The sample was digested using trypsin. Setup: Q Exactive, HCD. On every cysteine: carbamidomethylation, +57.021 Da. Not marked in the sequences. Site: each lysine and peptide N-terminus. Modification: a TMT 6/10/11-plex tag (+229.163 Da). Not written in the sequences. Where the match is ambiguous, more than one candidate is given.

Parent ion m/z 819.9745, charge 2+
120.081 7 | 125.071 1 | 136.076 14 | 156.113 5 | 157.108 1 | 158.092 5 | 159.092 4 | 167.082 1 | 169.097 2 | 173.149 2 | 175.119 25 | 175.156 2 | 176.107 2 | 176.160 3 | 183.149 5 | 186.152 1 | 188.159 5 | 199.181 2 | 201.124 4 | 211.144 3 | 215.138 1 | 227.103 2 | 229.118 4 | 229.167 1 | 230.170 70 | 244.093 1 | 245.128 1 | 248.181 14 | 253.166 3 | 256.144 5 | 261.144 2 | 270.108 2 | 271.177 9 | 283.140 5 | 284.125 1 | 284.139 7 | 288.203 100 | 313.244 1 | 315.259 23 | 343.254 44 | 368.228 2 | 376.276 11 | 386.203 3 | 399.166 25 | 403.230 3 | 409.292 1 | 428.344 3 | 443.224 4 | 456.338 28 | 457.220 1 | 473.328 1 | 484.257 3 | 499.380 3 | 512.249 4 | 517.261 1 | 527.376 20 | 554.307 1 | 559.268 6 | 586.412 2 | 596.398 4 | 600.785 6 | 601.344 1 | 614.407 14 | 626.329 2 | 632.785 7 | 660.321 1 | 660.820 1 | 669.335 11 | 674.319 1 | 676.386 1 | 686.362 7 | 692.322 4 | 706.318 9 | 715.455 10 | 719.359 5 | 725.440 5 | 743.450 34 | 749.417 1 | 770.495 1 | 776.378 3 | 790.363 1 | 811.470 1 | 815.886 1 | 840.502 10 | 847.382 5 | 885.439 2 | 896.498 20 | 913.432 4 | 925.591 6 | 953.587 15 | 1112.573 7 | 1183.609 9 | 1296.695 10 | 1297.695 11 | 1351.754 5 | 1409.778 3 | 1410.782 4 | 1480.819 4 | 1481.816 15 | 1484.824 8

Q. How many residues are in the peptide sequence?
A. 12 residues.

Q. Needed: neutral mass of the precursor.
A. 1637.934 Da; that is (m/z − 1.00728) times 2.

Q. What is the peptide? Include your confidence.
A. LLASEPLPWDLR [99%]

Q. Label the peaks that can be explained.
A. y1-H2O 157.108; y1-NH3 158.092; imm W 159.092; y1 175.119; int(PL-CO) 183.149; int(DL-CO) 201.124; int(PL) 211.144; int(EP) 227.103; int(DL) 229.118; intact tag 230.170; int(PW-CO) 256.144; y2-NH3 271.177; int(PW) 284.139; y2 288.203; a1 315.259; b1 343.254; y3-NH3 386.203; int(PWD) 399.166; y3 403.230; a2 428.344; b2 456.338; a3 499.380; int(LPWD) 512.249; b3 527.376; a4 586.412; b4-H2O 596.398; b4 614.407; y5-NH3 669.335; y5 686.362; a5 715.455; b5-H2O 725.440; b5 743.450; b6 840.502; y7 896.498; a7 925.591; b7 953.587; y9 1112.573; y10 1183.609; y11 1296.695; y11 iso1 1297.695; b10 1351.754

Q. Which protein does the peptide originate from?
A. Receptor-interacting serine/threonine-protein kinase 4 (RIPK4, P57078), residues 107 to 118.

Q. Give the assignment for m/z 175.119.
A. For m/z 175.119, the assignment is y1: the last residue (R), charge 1+.

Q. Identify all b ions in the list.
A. b1, b2, b3, b4, b5, b6, b7 and b10.

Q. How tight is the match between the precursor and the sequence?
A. Against the calculated m/z of 819.9745, the error is 0.0 ppm.